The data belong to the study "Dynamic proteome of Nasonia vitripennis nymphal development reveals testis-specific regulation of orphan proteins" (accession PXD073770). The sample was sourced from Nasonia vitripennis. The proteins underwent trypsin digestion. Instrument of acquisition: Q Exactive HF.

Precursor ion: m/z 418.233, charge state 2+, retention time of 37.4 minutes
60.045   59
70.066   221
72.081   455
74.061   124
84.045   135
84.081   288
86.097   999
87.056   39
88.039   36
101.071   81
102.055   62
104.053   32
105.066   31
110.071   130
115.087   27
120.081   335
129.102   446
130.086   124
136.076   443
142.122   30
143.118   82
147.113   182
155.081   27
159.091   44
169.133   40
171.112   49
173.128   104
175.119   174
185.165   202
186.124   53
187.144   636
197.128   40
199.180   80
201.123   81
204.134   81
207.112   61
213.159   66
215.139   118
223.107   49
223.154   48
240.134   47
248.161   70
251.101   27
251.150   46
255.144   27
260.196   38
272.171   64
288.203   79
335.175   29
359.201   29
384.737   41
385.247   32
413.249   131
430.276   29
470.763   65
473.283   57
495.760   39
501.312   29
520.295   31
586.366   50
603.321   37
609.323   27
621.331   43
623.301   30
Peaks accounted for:
mz,ion
147.113,y1 +K
248.161,y2 +T
621.331,y5 +EML
215.139,b2 +TI
129.102,y1-H2O
130.086,y1-NH3
603.321,y5-H2O
359.201,y6-NH3++
197.128,b2-H2O
74.061,a1
187.144,a2
84.045,E-H2O immonium
84.081,K-NH3 immonium
86.097,L/I immonium
102.055,E immonium
104.053,M immonium
Potential peptides:
1) TIEMLTK | 0.85
2) anything else | 0.15
Elemental formula: C36H66N8O12S
Intensity explained: 45%
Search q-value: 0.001
Protein match: ATP-binding cassette sub-family F member 1 (A0A7M7PZ73)
Organism: Nasonia vitripennis
Order not shown by the fragments: T1-I2, E3-L5